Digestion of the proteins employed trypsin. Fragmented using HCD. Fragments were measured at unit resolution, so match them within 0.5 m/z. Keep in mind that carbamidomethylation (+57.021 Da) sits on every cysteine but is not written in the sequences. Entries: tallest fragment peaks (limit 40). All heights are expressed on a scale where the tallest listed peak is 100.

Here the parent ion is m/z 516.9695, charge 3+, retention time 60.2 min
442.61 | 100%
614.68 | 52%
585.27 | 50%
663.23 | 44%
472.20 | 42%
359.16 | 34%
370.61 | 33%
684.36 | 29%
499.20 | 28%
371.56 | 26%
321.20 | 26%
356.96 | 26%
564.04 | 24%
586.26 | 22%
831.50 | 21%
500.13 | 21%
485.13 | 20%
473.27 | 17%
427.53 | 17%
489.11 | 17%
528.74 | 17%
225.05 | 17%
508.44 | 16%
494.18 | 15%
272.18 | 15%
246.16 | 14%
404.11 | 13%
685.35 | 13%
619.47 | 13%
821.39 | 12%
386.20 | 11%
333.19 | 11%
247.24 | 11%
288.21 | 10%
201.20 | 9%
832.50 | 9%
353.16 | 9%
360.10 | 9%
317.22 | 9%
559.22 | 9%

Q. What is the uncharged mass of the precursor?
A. 1547.887 Da, obtained as 3 × (m/z − 1.00728).

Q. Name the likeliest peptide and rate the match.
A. (pyro)-QLPTASHFVLILAR 99%

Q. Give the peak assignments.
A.
* 225.05 = b2
* 246.16 = y2
* 359.16 = y3
* 360.10 = y3 13C
* 442.61 = y12^3+
* 472.20 = y4
* 473.27 = y4 13C
* 494.18 = b5
* 528.74 = y9^2+
* 564.04 = y10^2+
* 585.27 = y5
* 586.26 = y5 13C
* 614.68 = y11^2+
* 663.23 = y12^2+
* 684.36 = y6
* 685.35 = y6 13C
* 831.50 = y7
* 832.50 = y7 13C

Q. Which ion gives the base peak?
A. m/z: 442.61 | Ion: y12^3+ | Description: the last 12 residues (PTASHFVLILAR), charge 3+

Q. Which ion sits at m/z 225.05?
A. The ion b2 gives the peak at m/z 225.05; it corresponds to the first 2 residues (QL), charge 1+.

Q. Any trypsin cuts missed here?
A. No missed cleavages.

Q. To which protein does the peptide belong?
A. Putative NAD(P)H nitroreductase YfkO (yfkO, O34475), residues 75 to 88.